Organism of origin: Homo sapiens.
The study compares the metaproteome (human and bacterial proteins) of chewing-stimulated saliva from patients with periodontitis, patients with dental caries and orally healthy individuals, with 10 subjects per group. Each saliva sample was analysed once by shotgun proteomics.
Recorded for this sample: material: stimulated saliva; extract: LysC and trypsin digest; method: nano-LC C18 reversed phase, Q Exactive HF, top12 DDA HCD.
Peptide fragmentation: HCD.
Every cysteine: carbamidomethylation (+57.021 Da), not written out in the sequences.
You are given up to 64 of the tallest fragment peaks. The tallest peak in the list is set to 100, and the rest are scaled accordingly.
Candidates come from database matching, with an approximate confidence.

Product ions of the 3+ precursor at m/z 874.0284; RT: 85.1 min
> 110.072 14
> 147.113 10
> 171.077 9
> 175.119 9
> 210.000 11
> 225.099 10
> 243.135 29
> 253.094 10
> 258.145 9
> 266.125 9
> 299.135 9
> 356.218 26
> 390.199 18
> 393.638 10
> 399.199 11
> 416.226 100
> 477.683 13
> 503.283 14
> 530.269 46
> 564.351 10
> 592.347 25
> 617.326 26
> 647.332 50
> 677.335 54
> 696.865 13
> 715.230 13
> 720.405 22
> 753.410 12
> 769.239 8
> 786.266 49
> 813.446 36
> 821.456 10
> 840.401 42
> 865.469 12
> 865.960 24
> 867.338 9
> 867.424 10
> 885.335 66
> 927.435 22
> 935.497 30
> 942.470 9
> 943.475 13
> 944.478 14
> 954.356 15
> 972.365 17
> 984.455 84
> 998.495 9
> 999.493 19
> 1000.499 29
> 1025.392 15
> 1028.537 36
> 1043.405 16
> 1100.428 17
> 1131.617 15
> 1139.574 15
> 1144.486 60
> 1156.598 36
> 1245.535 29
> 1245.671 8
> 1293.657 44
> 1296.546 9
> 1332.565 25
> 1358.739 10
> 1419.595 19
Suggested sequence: N[Deamidated]HMCGNAVSAGTSSTCGSYFNPGSR, probability 95%
Molecular formula: C104H158N34O40S3; Share of listed intensity explained: 53%; Bonds covered: 18 of 24
What each peak is: y1+ (175.119) | y4+ (416.226) | y5+ (530.269) | y6+ (677.335) | y7+ (840.401) | y8+ (927.435) | y9+ (984.455) | y10+ (1144.486) | y11+ (1245.535) | y12+ (1332.565) | y13+ (1419.595) | b2+ (253.094) | b6+ (715.230) | b7+ (786.266) | b7++ (393.638) | b8+ (885.335) | b9+ (972.365) | b10+ (1043.405) | b11+ (1100.428) | y4-NH3+ (399.199) | b7-NH3+ (769.239) | b9-H2O+ (954.356) | b9-H2O++ (477.683) | b10-H2O+ (1025.392) | a2+ (225.099) | AVS internal (258.145) | imm. H (110.072)